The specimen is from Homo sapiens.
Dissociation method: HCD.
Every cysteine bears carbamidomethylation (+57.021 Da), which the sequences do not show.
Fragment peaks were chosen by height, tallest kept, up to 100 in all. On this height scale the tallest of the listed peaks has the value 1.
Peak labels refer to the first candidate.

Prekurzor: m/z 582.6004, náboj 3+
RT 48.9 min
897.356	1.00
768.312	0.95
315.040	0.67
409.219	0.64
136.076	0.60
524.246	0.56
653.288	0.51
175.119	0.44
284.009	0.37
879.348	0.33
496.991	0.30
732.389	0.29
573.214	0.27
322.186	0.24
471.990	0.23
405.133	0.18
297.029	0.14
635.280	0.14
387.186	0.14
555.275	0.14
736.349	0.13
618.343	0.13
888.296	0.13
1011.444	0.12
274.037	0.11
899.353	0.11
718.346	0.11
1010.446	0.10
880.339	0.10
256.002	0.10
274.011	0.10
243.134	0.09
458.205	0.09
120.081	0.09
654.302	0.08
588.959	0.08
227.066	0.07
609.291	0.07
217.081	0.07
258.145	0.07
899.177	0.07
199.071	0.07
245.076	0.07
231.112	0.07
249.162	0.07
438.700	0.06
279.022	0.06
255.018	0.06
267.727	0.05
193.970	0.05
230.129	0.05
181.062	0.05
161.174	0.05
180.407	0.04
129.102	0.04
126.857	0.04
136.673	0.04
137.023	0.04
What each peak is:
175.119  y1 +R
322.186  y2 +F
409.219  y3 +S
524.246  y4 +D
653.288  y5 +E
768.312  y6 +D
897.356  y7 +E
1010.446  y8 +I
736.349  b7
635.280  y5-H2O
879.348  y7-H2O
555.275  b6-H2O
718.346  b7-H2O
199.071  internal ES-H2O
217.081  internal ES
227.066  internal ED-H2O
243.134  internal LE
245.076  internal ED
258.145  internal SGL
387.186  internal SGLE
120.081  immonium F
136.076  immonium Y
1011.444  y8 iso1
Match: VSGLESYIEDEDSFR
Probability: 0.99
Theoretical neutral mass: 1744.7792 Da | Precursor mass error: +0.1 ppm | Cleavages seen: 8 of 14 | Precursor neutral mass: 1744.779 Da